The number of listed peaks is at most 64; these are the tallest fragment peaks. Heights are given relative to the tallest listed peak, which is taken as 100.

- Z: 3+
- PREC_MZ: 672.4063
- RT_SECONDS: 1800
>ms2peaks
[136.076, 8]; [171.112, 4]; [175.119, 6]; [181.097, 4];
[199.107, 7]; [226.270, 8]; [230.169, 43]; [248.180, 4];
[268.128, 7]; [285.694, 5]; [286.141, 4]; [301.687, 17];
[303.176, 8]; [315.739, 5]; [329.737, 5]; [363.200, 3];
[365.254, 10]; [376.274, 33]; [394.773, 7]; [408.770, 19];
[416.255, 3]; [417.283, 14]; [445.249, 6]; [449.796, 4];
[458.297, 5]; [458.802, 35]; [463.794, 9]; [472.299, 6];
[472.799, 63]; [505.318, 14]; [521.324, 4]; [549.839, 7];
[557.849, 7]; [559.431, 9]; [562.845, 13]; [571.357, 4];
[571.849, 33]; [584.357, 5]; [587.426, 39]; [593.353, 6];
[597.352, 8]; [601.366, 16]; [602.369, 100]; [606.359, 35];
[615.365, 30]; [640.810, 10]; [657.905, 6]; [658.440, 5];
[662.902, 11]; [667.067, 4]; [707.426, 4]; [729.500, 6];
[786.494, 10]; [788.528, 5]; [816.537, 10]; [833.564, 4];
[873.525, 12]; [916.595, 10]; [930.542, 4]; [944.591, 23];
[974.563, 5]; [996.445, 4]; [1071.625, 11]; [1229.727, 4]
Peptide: (tmt)-K(tmt)AASQPTSLAPEK(tmt)
Confidence: very high
Molecular formula: C81[13C]12H158N19[15N]3O26; Calculated monoisotopic mass: 2014.2031 Da; Error: -3.0 ppm; Share of listed intensity explained: 74%; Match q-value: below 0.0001; Precursor neutral mass: 2014.197 Da; Order not fixed by the main ion series: L9-A10
Peak assignments:
  171.112 internal PT-CO
  181.097 internal PT-H2O
  199.107 internal PT
  230.169 tag ion
  268.128 internal PTS-H2O
  286.141 internal PTS
  301.687 y3++
  329.737 b2++
  365.254 b3++
  376.274 y1+
  408.770 b4++
  463.794 b5-H2O++
  472.799 b5++
  505.318 y2+
  521.324 b6++
  559.431 a1+
  562.845 b7-H2O++
  571.849 b7++
  584.357 y3-H2O+
  587.426 b1+
  602.369 y3+
  606.359 b8-H2O++
  615.365 b8++
  662.902 b9-H2O++
  707.426 b10++
  729.500 b3+
  786.494 y5+
  816.537 b4+
  873.525 y6+
  916.595 a5+
  944.591 b5+
  974.563 y7+
  1071.625 y8+
  1229.727 b8+

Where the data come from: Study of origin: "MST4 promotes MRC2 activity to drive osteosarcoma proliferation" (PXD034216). The sample material stems from Homo sapiens. Conditions of this sample: strain: SaOS-2; material: osteosarcoma cells; tmt mix: MST4 overexpression and empty vector control, three replicates each. The sample was digested using trypsin. Instrument = Orbitrap Fusion; fragmentation = HCD.